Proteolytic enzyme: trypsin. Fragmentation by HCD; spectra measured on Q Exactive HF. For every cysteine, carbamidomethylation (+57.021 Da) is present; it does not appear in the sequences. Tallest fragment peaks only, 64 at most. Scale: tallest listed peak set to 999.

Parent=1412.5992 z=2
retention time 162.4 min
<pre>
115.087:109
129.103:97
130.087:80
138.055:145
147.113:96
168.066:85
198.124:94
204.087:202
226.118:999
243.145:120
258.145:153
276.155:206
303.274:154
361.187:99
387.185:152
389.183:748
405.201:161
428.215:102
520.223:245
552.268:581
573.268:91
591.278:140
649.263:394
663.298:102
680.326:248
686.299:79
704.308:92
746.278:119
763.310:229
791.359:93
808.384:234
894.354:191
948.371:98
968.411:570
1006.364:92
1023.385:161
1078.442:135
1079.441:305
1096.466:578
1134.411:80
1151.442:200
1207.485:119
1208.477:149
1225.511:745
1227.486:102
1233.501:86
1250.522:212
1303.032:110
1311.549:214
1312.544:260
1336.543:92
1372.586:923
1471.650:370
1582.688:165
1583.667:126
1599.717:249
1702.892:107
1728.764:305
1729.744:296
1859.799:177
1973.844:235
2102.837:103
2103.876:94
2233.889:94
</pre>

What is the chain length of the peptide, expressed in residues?
Its length is 22 residues.

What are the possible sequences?
  TTPQYMENMEQVFEQCQQFEEK: confident, 99%

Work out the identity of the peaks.
129.10 is y_1-H2O, 130.09 is y_1-NH3, 147.11 is y_1, 198.12 is internal PQ-CO, 226.12 is internal PQ, 258.15 is y_2-H2O, 276.16 is y_2, 387.19 is y_3-H2O, 389.18 is internal PQY, 405.20 is y_3, 428.22 is b_4, 520.22 is internal PQYM, 552.27 is y_4, 573.27 is b_5-H2O, 591.28 is b_5, 649.26 is internal PQYME, 663.30 is y_5-NH3, 680.33 is y_5, 704.31 is b_6-H2O, 763.31 is internal PQYMEN, 791.36 is y_6-NH3, 808.38 is y_6, 948.37 is b_8-NH3, 968.41 is y_7, 1078.44 is b_9-H2O, 1079.44 is y_8-NH3, 1096.47 is y_8, 1207.49 is b_10-H2O, 1208.48 is b_10-NH3, 1225.51 is y_9, 1303.03 is y_20-NH3++, 1311.55 is y_20++, 1372.59 is y_10, 1471.65 is y_11, 1582.69 is y_12-NH3, 1599.72 is y_12, 1728.76 is y_13, 1859.80 is y_14, 1973.84 is y_15, 2233.89 is y_17

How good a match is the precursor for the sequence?
Calc. m/z 1412.5986, error +0.4 ppm.

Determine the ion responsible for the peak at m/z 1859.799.
The signal at m/z 1859.799 is annotated y_14: the last 14 residues (MEQVFEQCQQFEEK), charge 1+.

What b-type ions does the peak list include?
b4 and b5.

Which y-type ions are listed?
y1, y2, y3, y4, y5, y6, y7, y8, y9, y10, y11, y12, y13, y14, y15, y17 and y20.